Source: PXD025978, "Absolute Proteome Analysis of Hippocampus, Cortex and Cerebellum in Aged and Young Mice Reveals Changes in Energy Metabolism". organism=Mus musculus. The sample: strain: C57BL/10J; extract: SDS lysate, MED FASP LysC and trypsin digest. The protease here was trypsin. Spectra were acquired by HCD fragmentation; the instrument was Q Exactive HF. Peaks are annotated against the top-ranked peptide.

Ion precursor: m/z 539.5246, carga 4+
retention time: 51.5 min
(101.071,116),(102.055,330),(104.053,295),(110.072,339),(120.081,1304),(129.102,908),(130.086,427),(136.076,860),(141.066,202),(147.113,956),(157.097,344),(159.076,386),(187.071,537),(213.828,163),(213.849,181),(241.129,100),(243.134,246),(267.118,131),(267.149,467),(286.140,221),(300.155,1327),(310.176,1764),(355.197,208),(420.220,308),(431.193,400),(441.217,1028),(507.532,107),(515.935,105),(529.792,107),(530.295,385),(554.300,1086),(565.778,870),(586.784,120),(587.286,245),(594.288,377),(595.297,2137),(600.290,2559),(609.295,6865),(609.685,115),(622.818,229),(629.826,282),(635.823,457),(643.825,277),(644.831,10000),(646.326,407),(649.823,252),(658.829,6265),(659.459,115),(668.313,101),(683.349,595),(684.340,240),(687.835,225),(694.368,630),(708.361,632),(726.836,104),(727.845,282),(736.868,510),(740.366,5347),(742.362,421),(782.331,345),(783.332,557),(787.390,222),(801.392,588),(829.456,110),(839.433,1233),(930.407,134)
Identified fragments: [(101.071, "imm Q"), (102.055, "imm E"), (104.053, "imm M"), (129.102, "y1-H2O"), (130.086, "y1-NH3"), (136.076, "imm Y"), (141.066, "internal-GT-H2O"), (147.113, "y1"), (157.097, "internal-VG"), (159.076, "internal-GT"), (187.071, "internal-GE"), (241.129, "b2-NH3"), (243.134, "internal-EL"), (286.140, "internal-VGE"), (300.155, "internal-GEL"), (310.176, "y2"), (420.220, "y7^2+"), (431.193, "internal-GELM"), (441.217, "y3"), (554.300, "y4"), (565.778, "b10^2+"), (600.290, "b11-H2O^2+"), (609.295, "b11^2+"), (649.823, "b12-H2O^2+"), (658.829, "b12^2+"), (683.349, "y5"), (708.361, "b13^2+"), (736.868, "b14^2+"), (740.366, "y6"), (801.392, "b15^2+"), (839.433, "y7")]
Peptide candidates:
1) TRMQNQRGTGSVVGELMYK (secure)
PTMs: none | Elemental formula: C89H151N29O29S2 | Monoisotopic mass: 2154.0674 Da | Mass error: +0.9 ppm | Backbone bonds with an ion: 9 of 18 | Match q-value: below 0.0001 | Protein: Electrogenic aspartate/glutamate antiporter SLC25A12, mitochondrial (Slc25a12, Q8BH59) | Residues: 352-370 | Organism: Mus musculus